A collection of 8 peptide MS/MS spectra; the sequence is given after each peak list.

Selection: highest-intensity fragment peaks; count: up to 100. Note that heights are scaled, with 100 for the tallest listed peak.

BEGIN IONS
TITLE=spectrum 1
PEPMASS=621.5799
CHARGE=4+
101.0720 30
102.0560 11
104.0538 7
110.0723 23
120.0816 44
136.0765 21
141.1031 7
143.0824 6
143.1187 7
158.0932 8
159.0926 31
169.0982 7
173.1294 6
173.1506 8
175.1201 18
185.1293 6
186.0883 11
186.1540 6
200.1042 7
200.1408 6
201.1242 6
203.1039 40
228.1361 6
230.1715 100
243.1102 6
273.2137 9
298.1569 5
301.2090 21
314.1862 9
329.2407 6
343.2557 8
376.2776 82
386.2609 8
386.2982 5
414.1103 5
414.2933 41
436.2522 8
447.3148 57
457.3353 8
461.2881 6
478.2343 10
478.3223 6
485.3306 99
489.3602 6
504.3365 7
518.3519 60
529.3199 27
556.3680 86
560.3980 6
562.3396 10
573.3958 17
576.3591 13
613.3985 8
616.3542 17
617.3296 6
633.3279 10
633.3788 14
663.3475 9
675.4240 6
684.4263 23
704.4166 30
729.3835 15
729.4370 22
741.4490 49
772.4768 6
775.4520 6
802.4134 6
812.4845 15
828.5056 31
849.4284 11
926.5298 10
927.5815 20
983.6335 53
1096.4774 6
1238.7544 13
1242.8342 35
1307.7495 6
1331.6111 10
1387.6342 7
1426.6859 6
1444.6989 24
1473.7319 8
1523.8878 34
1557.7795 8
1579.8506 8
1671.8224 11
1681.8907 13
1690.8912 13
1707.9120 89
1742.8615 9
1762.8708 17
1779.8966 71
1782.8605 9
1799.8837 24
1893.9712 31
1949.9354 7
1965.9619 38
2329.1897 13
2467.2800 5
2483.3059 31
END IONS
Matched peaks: 376.28 is y_1+, 447.31 is y_2+, 518.35 is y_3+, 633.38 is y_4+, 704.42 is y_5+, 1331.61 is y_11+, 1444.70 is y_12+, 1557.78 is y_13+, 1671.82 is y_14+, 1742.86 is y_15+, 1799.88 is y_16+, 301.21 is b_1+, 414.29 is b_2+, 485.33 is b_3+, 556.37 is b_4+, 684.43 is b_5+, 741.45 is b_6+, 812.48 is b_7+, 926.53 is b_8+, 1779.90 is b_16+, 1965.96 is b_18+, 616.35 is y_4-NH3+, 1426.69 is y_12-H2O+, 1782.86 is y_16-NH3+, 1762.87 is b_16-NH3+, 273.21 is a_1+, 386.30 is a_2+, 457.34 is a_3+, 617.33 is precursor-NH3++++, 2483.31 is precursor+, 143.08 is internal AA, 158.09 is internal QG-CO, 185.13 is internal LA, 186.09 is internal QG, 200.10 is internal AQ, 200.14 is internal NI-CO, 228.14 is internal NI, 243.11 is internal GAN, 101.07 is Imm-Q, 120.08 is Imm-F, 230.17 is cleaved tag
Rank 1: [TMT6plex]-ALAAQGANIIVNGFGDADAAK[TMT6plex] and a calcium ion in place of two protons (+37.947 Da), position not fixed by the fragments (good)

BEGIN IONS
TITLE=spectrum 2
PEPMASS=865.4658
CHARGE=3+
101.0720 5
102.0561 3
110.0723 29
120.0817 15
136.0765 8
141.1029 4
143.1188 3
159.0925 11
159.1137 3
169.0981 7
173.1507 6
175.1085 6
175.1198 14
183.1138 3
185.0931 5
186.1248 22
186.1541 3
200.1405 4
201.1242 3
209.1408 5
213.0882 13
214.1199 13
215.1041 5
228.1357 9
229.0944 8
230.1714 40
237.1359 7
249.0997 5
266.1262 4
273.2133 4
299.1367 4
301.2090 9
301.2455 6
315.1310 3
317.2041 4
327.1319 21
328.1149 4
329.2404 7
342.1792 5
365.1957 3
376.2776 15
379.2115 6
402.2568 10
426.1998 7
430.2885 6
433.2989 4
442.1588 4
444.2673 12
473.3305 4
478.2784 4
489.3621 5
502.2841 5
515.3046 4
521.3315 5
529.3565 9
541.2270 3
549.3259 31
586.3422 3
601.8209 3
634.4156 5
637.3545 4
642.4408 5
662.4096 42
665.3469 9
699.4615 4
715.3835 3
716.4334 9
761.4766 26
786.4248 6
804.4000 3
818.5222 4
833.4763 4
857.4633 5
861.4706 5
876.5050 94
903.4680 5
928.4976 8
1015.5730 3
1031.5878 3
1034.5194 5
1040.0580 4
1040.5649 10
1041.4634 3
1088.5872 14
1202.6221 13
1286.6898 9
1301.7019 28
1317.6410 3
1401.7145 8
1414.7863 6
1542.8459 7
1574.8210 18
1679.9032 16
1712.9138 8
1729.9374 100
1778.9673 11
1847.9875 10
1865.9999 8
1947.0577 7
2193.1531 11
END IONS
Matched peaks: 175.11 is y_2+, 301.21 is b_1+, 402.26 is b_2+, 549.33 is b_3+, 662.41 is b_4+, 761.48 is b_5+, 876.51 is b_6+, 1088.59 is b_8+, 1202.62 is b_9+, 1301.70 is b_10+, 1414.79 is b_11+, 1542.85 is b_12+, 1679.90 is b_13+, 1778.97 is b_14+, 1866.00 is b_15+, 1040.06 is b_17++, 2193.15 is b_18+, 1847.99 is b_15-H2O+, 1947.06 is b_16-H2O+, 273.21 is a_1+, 521.33 is a_3+, 634.42 is a_4+, 185.09 is internal DP-CO, 186.12 is internal NV-CO, 200.14 is internal NL-CO, 209.14 is internal HV-CO, 213.09 is internal DP, 214.12 is internal NV, 215.10 is internal VD, 228.14 is internal NL, 229.09 is internal NN, 237.14 is internal HV, 266.13 is internal QH, 327.13 is internal PDN, 328.11 is internal DPD, 342.18 is internal NNL, 365.20 is internal QHV, 379.21 is internal IQH, 426.20 is internal PDNV, 442.16 is internal DPDN, 478.28 is internal VIQH, 101.07 is Imm-Q, 110.07 is Imm-H, 120.08 is Imm-F, 230.17 is cleaved tag, 1040.56 is b_17++ M+1
Rank 1: [TMT6plex]-ATFIVDPDNVIQHVSVNNLNVG (firm)

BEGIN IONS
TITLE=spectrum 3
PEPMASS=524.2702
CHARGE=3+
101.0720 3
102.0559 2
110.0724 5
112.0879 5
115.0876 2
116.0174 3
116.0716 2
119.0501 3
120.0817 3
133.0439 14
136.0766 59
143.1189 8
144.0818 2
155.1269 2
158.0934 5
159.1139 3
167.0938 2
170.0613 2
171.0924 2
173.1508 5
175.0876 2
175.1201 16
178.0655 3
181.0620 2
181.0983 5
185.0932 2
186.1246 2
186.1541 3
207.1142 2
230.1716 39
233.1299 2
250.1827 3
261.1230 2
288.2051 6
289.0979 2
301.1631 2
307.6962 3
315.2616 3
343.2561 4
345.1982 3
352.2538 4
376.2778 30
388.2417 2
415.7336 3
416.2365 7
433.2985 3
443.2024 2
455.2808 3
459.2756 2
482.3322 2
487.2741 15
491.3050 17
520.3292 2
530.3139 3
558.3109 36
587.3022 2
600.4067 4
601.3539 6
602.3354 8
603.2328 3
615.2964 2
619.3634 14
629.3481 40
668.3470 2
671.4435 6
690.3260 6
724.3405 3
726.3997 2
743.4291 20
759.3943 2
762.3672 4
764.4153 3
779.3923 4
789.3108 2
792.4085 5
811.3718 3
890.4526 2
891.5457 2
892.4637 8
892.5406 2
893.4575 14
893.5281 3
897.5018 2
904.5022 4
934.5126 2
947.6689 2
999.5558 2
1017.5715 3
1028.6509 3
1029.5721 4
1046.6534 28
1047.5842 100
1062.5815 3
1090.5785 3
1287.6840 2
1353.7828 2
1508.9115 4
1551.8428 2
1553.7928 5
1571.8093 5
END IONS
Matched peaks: 376.28 is y_1+, 491.31 is y_2+, 619.36 is y_3+, 779.39 is y_4+, 345.20 is b_1+, 416.24 is b_2+, 487.27 is b_3+, 558.31 is b_4+, 629.35 is b_5+, 792.41 is b_6+, 601.35 is y_3-H2O+, 602.34 is y_3-NH3+, 762.37 is y_4-NH3+, 388.24 is a_2+, 459.28 is a_3+, 530.31 is a_4+, 764.42 is a_6+, 101.07 is Imm-Q, 133.04 is Imm-C(cam), 136.08 is Imm-Y, 230.17 is cleaved tag
Rank 1: [TMT6plex]-DAAAAYC[Carbamidomethyl]QDK[TMT6plex] (firm)

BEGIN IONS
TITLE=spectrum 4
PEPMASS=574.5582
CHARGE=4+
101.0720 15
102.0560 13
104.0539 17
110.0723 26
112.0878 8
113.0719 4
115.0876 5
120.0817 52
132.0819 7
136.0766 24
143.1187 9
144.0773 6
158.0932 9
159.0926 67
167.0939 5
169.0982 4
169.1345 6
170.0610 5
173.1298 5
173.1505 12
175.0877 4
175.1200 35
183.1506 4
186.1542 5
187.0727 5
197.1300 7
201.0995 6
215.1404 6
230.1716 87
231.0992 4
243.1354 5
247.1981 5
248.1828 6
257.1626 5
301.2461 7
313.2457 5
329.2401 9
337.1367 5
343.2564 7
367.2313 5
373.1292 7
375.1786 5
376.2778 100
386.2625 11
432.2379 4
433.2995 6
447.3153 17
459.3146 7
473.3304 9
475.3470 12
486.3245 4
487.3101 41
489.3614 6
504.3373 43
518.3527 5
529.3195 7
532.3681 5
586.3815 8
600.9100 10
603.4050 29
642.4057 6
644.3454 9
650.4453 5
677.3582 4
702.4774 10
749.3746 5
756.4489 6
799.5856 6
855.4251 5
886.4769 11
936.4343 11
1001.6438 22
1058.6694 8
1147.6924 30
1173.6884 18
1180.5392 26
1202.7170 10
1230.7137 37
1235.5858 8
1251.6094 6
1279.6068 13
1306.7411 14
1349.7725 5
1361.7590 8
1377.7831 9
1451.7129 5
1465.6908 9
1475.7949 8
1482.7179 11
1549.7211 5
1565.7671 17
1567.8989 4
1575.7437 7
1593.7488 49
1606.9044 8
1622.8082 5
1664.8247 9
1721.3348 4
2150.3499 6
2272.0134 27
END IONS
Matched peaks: 376.28 is y_1+, 504.34 is y_2+, 603.41 is y_3+, 702.48 is y_4+, 677.36 is y_9++, 1622.81 is y_12+, 855.43 is y_13++, 329.24 is b_1+, 386.26 is b_2+, 487.31 is b_3+, 586.38 is b_4+, 1180.54 is b_10+, 1279.61 is b_11+, 1465.69 is b_12+, 1593.75 is b_13+, 486.32 is y_2-H2O+, 1451.71 is y_10-NH3+, 1575.74 is b_13-H2O+, 301.25 is a_1+, 459.31 is a_3+, 1251.61 is a_11+, 101.07 is Imm-Q, 159.09 is Imm-W, 230.17 is cleaved tag
Rank 1: [TMT6plex]-VGTVSGPDAEVWQVVQK[TMT6plex] and a calcium ion in place of two protons (+37.947 Da), position not fixed by the fragments (good)

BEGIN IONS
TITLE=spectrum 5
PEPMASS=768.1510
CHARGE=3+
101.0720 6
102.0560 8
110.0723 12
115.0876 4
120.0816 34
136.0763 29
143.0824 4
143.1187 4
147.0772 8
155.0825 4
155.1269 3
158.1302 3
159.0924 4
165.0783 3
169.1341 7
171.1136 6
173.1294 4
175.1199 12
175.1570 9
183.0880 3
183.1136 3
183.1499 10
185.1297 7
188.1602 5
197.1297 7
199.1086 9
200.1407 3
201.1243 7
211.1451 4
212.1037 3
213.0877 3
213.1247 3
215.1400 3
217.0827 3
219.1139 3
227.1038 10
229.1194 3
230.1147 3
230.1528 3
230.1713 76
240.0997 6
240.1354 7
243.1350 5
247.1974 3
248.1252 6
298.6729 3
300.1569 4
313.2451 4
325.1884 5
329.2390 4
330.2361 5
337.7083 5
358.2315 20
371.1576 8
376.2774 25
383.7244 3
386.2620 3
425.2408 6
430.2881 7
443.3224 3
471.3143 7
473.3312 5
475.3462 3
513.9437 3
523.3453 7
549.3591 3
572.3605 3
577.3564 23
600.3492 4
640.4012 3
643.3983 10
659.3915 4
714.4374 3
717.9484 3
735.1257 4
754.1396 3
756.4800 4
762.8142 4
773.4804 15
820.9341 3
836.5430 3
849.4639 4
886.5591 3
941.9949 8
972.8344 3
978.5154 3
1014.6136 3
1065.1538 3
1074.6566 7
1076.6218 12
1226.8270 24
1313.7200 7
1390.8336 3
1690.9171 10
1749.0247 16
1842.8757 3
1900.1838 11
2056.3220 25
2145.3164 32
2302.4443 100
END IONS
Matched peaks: 1076.62 is y_7+, 358.23 is b_1+, 471.31 is b_2+, 572.36 is b_3+, 643.40 is b_4+, 756.48 is b_5+, 1226.83 is b_7+, 2056.32 is b_12+, 229.12 is y_2-H2O+, 330.24 is a_1+, 443.32 is a_2+, 2302.44 is precursor+, 101.07 is Imm-Q, 102.06 is Imm-E, 120.08 is Imm-F, 230.17 is cleaved tag
Rank 1: [TMT6plex]-QITAIIK[TMT6plex]PFK[TMT6plex]LDEV (firm)

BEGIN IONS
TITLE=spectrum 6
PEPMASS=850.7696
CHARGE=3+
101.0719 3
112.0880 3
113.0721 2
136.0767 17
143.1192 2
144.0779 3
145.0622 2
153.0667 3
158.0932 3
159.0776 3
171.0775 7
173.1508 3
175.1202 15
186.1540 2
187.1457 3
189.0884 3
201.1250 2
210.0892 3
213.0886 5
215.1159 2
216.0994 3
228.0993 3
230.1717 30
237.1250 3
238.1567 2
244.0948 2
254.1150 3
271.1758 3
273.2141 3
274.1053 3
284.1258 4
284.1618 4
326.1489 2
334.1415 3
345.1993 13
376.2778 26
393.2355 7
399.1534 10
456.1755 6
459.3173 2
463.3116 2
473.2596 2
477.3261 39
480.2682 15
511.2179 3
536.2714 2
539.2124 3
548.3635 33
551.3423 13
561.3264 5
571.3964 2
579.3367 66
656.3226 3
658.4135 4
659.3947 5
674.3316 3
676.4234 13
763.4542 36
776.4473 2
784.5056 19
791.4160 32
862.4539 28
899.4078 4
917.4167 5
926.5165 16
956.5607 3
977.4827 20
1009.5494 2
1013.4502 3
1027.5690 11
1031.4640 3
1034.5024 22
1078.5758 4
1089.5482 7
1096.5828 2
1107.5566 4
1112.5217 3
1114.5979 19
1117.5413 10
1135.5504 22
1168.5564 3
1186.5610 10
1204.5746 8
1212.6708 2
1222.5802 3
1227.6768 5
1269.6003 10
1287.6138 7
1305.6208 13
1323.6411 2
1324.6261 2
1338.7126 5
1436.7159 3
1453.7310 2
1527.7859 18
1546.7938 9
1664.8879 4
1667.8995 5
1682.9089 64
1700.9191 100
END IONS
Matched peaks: 376.28 is y_1+, 477.33 is y_2+, 548.36 is y_3+, 676.42 is y_4+, 763.45 is y_5+, 926.52 is y_6+, 1027.57 is y_7+, 1114.60 is y_8+, 1227.68 is y_9+, 393.24 is b_1+, 480.27 is b_2+, 579.34 is b_3+, 791.42 is b_5+, 862.45 is b_6+, 977.48 is b_7+, 1034.50 is b_8+, 1135.55 is b_9+, 1222.58 is b_10+, 1323.64 is b_11+, 1436.72 is b_12+, 459.32 is y_2-H2O+, 658.41 is y_4-H2O+, 659.39 is y_4-NH3+, 1009.55 is y_7-H2O+, 1096.58 is y_8-H2O+, 561.33 is b_3-H2O+, 1117.54 is b_9-H2O+, 1204.57 is b_10-H2O+, 1305.62 is b_11-H2O+, 551.34 is a_3+, 1107.56 is a_9+, 159.08 is internal GT, 171.08 is internal TS-H2O, 189.09 is internal TS, 201.13 is internal LS, 213.09 is internal PD, 216.10 is internal SQ, 244.09 is internal AN[Deamidated]G, 274.11 is internal N[Deamidated]GT, 284.13 is internal PDA, 284.16 is internal SVP, 399.15 is internal PDAN[Deamidated], 456.18 is internal PDAN[Deamidated]G, 101.07 is Imm-Q, 136.08 is Imm-Y, 230.17 is cleaved tag
Rank 1: [TMT6plex]-YSVPDAN[Deamidated]GTSTLSTYSQATK[TMT6plex] (firm)

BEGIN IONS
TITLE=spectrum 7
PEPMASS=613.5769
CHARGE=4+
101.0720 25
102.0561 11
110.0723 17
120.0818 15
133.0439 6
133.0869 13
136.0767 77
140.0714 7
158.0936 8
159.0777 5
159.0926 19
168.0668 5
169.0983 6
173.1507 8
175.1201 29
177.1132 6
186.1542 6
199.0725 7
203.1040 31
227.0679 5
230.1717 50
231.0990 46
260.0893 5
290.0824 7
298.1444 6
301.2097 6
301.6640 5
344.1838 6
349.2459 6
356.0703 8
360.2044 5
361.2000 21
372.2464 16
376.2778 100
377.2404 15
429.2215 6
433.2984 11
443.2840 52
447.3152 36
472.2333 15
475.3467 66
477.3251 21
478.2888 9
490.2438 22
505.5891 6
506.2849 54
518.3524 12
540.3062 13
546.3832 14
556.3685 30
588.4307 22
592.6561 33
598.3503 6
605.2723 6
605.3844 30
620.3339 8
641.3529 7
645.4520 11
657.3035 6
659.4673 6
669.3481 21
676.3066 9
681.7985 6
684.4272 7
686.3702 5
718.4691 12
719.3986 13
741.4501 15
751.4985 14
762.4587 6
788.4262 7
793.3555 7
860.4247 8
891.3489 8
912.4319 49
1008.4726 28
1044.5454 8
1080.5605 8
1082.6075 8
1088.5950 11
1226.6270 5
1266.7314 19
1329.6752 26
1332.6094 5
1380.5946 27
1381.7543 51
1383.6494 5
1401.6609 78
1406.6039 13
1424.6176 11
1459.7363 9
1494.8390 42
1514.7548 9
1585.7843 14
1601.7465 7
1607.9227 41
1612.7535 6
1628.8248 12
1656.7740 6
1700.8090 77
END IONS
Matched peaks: 376.28 is y_1+, 475.35 is y_2+, 588.43 is y_3+, 751.50 is y_4+, 301.21 is b_1+, 372.25 is b_2+, 443.28 is b_3+, 556.37 is b_4+, 684.43 is b_5+, 741.45 is b_6+, 1401.66 is b_12+, 1514.75 is b_13+, 1585.78 is b_14+, 1700.81 is b_15+, 1459.74 is y_11-NH3+, 1383.65 is b_12-H2O+, 101.07 is Imm-Q, 136.08 is Imm-Y, 230.17 is cleaved tag
Rank 1: [TMT6plex]-AAALQGYATATDLADYLVK[TMT6plex] and a calcium ion in place of two protons (+37.947 Da), position not fixed by the fragments (good)

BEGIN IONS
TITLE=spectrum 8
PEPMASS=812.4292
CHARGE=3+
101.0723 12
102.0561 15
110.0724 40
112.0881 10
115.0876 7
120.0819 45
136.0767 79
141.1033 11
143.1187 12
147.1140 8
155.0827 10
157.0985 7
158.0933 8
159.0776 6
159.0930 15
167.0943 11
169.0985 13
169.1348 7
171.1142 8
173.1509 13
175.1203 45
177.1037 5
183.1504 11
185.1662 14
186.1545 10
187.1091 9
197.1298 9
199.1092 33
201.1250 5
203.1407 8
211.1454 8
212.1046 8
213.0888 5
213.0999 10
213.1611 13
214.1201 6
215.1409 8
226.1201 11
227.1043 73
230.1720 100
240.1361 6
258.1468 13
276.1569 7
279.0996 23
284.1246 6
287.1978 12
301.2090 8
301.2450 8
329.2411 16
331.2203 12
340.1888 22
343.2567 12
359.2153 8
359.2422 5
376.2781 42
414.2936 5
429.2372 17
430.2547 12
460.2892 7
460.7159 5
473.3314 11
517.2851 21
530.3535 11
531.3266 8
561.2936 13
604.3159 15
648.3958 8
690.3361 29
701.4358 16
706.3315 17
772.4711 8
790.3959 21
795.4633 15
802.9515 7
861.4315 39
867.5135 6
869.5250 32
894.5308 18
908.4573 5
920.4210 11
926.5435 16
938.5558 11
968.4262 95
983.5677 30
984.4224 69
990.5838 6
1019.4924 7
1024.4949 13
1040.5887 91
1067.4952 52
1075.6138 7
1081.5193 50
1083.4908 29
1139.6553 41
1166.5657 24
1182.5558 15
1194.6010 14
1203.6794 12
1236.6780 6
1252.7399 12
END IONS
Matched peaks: 175.12 is y_1+, 359.24 is y_3+, 460.29 is y_4+, 531.33 is y_5+, 701.44 is y_7+, 772.47 is y_8+, 869.53 is y_9+, 926.54 is y_10+, 983.57 is y_11+, 1040.59 is y_12+, 1139.66 is y_13+, 1252.74 is y_14+, 359.22 is b_1+, 430.25 is b_2+, 706.33 is b_4+, 984.42 is b_6+, 1083.49 is b_7+, 1182.56 is b_8+, 158.09 is y_1-NH3+, 920.42 is b_6-CH4SO+, 1019.49 is b_7-CH4SO+, 331.22 is a_1+, 212.10 is internal GGP, 214.12 is internal VGG, 226.12 is internal GPA, 102.06 is Imm-E, 112.09 is Imm-R-NH3, 136.08 is Imm-Y, 230.17 is cleaved tag
Rank 1: [TMT6plex]-EAM[Oxidation]EYDVVIVGGGPAGLATAIR as its M+1 isotope (good)

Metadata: The material is from Cupriavidus necator H16. Proteins were proteolysed with trypsin. MS used: Q Exactive. The peak lists were processed by MaxQuant, which moves fragments of known charge to their 1+ m/z.